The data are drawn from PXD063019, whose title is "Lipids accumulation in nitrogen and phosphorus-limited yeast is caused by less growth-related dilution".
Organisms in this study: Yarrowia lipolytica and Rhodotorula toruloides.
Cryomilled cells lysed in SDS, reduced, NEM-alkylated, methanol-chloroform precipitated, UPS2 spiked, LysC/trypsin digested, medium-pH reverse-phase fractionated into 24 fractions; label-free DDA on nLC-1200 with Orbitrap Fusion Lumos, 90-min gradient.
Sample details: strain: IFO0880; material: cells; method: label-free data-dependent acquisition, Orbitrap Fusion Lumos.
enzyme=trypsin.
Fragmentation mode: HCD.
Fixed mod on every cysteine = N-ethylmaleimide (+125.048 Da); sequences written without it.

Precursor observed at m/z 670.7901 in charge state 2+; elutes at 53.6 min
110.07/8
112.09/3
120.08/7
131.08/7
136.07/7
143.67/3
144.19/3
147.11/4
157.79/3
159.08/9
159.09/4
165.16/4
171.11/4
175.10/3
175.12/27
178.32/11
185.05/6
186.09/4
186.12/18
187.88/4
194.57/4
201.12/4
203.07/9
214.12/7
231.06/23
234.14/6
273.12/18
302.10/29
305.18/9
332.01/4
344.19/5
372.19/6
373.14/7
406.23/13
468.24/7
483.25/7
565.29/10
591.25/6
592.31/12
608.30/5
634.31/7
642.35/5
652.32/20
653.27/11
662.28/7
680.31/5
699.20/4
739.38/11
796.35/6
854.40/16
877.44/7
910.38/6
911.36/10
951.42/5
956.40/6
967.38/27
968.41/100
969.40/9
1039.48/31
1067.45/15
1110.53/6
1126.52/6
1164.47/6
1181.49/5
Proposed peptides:
* DDAANDFWTASK | 99%
Monoisotopic mass: 1339.5681 Da
Precursor error: -1.8 ppm
Matched intensity: 30%
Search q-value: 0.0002
Observed mass: 1339.566 Da
Order not shown by the fragments: none
What each peak is:
110.07/8 [?]
112.09/3 [?]
120.08/7 [imm(F)]
131.08/7 [?]
136.07/7 [?]
143.67/3 [?]
144.19/3 [?]
147.11/4 [y1+]
157.79/3 [?]
159.08/9 [?]
159.09/4 [imm(W)]
165.16/4 [?]
171.11/4 [?]
175.10/3 [?]
175.12/27 [?]
178.32/11 [?]
185.05/6 [?]
186.09/4 [?]
186.12/18 [?]
187.88/4 [?]
194.57/4 [?]
201.12/4 [?]
203.07/9 [a2+]
214.12/7 [?]
231.06/23 [b2+]
234.14/6 [y2+]
273.12/18 [?]
302.10/29 [b3+]
305.18/9 [y3+]
332.01/4 [?]
344.19/5 [?]
372.19/6 [?]
373.14/7 [b4+]
406.23/13 [y4+]
468.24/7 [?]
483.25/7 [?]
565.29/10 [?]
591.25/6 [?]
592.31/12 [y5+]
608.30/5 [?]
634.31/7 [?]
642.35/5 [?]
652.32/20 [?]
653.27/11 [?]
662.28/7 [precursor-NH3++]
680.31/5 [?]
699.20/4 [?]
739.38/11 [y6+]
796.35/6 [?]
854.40/16 [y7+]
877.44/7 [?]
910.38/6 [?]
911.36/10 [?]
951.42/5 [y8-NH3+]
956.40/6 [?]
967.38/27 [?]
968.41/100 [?]
969.40/9 [?]
1039.48/31 [y9+]
1067.45/15 [?]
1110.53/6 [y10+]
1126.52/6 [?]
1164.47/6 [?]
1181.49/5 [?]